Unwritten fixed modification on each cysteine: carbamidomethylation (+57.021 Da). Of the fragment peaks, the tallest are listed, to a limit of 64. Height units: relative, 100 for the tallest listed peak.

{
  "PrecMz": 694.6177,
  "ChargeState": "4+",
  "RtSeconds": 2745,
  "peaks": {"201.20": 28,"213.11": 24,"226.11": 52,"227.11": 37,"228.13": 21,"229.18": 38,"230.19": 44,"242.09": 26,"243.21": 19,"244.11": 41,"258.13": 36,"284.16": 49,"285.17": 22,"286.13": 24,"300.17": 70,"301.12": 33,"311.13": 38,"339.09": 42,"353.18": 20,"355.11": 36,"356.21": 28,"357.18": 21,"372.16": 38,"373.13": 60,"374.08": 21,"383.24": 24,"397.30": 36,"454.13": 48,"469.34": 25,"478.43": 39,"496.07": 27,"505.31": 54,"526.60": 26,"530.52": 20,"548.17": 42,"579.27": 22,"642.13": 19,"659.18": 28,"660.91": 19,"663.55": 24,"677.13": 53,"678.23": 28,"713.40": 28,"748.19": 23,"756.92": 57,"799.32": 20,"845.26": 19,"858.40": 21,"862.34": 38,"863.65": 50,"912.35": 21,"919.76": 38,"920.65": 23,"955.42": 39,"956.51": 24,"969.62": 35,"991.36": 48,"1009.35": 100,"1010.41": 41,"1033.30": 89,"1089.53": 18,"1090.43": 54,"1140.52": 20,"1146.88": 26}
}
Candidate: NADAILLGAVGGPKWDQNPSELRPEK [0.99]
Mods: none; Formula: C122H195N35O39; Error: +2.4 ppm; Bond coverage: 9 of 25; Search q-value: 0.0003; Source protein: 3-isopropylmalate dehydrogenase (leuB, P05645); Protein positions: 65-90; Species: Bacillus subtilis; Order taken from the database: N1-A4, G8-V10, P13-N18, S20-E21, L22-R23, P24-K26
Annotated peaks:
b4	372.16
y3	373.13
y3 isotope	374.08
y8++	478.43
y5	642.13
y7	858.40
y14++	862.34
y16++	919.76
y8	955.42
y8 isotope	956.51
y19++	1033.30
y20++	1089.53

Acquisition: The sample was sourced from Bacillus subtilis subsp. subtilis NCIB 3610 = ATCC 6051 = DSM 10. Sample conditions: strain: NCIB 3610; material: pellicle biofilm cells; time: 28 h. For digestion, trypsin was used. Fragmentation = HCD. The fragment scans are low resolution (about ±0.5 m/z).